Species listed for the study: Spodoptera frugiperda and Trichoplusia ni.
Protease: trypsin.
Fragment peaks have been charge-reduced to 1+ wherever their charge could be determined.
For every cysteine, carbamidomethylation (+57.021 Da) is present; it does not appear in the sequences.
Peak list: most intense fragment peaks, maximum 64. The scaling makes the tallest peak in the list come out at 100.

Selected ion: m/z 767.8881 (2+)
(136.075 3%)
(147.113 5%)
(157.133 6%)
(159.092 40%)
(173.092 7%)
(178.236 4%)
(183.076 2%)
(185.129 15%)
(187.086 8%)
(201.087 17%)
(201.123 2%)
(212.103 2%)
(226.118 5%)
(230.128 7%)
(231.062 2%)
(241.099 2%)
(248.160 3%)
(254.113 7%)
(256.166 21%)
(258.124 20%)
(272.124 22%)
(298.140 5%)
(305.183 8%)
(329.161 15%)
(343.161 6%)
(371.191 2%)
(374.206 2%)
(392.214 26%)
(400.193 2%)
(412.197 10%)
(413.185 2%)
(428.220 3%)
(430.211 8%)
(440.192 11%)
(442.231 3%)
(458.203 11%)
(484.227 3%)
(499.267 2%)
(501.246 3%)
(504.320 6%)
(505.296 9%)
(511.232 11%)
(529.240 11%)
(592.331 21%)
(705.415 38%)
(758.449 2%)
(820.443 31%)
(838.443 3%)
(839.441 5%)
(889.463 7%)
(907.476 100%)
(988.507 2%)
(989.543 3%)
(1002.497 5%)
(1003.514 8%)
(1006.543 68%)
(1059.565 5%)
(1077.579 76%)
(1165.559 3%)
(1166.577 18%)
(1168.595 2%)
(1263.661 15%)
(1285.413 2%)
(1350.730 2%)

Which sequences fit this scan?
EAAWAVSN[+0.9840]LSISGTK (near certain)

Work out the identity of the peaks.
147.113 = y1; 159.092 = Imm-W; 173.092 = a2; 183.076 = b2-18; 201.087 = b2; 201.123 = int(LS); 230.128 = int(AW-28); 248.160 = y2; 254.113 = b3-18; 258.124 = int(AW); 272.124 = b3; 305.183 = y3; 329.161 = int(AAW); 374.206 = y4-18; 392.214 = y4; 430.211 = a4; 440.192 = b4-18; 458.203 = b4; 501.246 = a5; 505.296 = y5; 511.232 = b5-18; 529.240 = b5; 592.331 = y6; 705.415 = y7; 820.443 = y8; 889.463 = y9-18; 907.476 = y9; 1006.543 = y10; 1059.565 = y11-18; 1077.579 = y11; 1263.661 = y12

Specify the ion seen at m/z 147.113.
m/z: 147.113 | Ion: y1 | Description: the last residue (K), charge 1+

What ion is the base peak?
Peak m/z 907.476 -> y9: the last 9 residues (SNLSISGTK), charge 1+.

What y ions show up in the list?
y1, y2, y3, y4, y5, y6, y7, y8, y9, y10, y11 and y12.

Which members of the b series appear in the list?
b2, b3, b4 and b5.